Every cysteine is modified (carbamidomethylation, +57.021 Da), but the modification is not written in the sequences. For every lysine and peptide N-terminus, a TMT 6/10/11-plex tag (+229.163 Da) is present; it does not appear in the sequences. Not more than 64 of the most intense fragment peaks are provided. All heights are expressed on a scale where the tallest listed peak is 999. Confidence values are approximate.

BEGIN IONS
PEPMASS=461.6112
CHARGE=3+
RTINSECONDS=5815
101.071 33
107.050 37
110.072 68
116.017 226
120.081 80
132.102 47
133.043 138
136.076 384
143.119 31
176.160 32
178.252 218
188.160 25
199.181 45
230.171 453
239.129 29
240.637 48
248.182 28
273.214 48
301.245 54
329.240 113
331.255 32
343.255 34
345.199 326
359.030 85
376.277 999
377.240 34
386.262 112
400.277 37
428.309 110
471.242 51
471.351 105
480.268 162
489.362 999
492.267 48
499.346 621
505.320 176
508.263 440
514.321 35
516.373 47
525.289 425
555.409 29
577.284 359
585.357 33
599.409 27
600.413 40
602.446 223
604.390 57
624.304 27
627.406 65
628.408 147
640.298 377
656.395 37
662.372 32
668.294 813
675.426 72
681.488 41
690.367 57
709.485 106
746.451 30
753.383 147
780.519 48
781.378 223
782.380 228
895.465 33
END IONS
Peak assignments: 376.277 (y1) | 489.362 (y2) | 668.294 (b3) | 230.171 (tag ion) | 508.263 (b2) | 136.076 (imm Y) | 640.298 (a3) | 345.199 (b1) | 602.446 (y3) | 781.378 (b4) | 480.268 (a2) | 753.383 (a4) | 133.043 (imm C(cam)) | 471.351 (y2-H2O)
Suggested sequence: DYCLLLK (fairly high)
Modified residues: only the fixed ones; Theoretical neutral mass: 1381.8045 Da; Share of listed intensity explained: 56%; Backbone bonds with an ion: 6 of 6; Protein's organism: Desulfitobacterium hafniense; Observed mass: 1381.812 Da; Residues whose order the peaks leave open: none

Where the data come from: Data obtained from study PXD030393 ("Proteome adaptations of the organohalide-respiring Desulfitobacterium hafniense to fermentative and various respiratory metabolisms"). Derived from Desulfitobacterium hafniense DCB-2. Cleavage enzyme: trypsin. The peptide ions were fragmented by HCD; the mass spectrometer was Orbitrap Fusion Lumos.